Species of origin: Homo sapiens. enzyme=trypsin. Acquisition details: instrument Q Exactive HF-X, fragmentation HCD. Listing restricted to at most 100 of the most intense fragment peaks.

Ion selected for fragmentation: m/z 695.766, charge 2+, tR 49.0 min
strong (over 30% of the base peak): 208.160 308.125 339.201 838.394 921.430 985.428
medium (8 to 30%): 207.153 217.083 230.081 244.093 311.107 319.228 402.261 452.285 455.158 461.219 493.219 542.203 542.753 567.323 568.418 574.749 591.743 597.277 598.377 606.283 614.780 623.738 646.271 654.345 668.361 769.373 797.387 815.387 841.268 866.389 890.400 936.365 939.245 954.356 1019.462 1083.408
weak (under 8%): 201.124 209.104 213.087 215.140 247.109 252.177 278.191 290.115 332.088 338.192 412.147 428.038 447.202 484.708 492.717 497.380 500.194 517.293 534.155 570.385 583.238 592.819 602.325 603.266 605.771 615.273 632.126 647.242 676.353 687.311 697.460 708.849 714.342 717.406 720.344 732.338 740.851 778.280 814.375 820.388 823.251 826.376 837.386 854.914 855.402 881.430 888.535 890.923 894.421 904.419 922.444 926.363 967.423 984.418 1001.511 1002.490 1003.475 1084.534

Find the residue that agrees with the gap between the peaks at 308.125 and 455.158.
It works out to 147.033, which fits methionine (M) with oxidation (residue mass 147.035).

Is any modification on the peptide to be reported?
Yes, namely oxidation on M4, phosphorylation on S5 and a SILAC label on K12.

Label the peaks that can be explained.
208.160 y2
339.201 y3
452.285 y4
654.345 y6
769.373 y7
936.365 y8
1083.408 y9
542.203 y9^2
623.738 y10^2
308.125 b3
455.158 b4
939.245 b8
838.394 y8-H3PO4
985.428 y9-H3PO4
493.219 y9-H3PO4^2
574.749 y10-H3PO4^2
591.743 y10-CH4SO^2
603.266 y11-H3PO4^2
290.115 b3-H2O
841.268 b8-H3PO4
954.356 b9-H3PO4
311.107 int. YM(+15.99)

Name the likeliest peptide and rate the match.
SGYM(+15.99)S(+79.97)DSDLMGK(+4.03)
Confidence in the match: 0.98

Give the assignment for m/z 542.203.
It is y9^2 at m/z 542.203: the last 9 residues (MSDSDLMGK), charge 2+.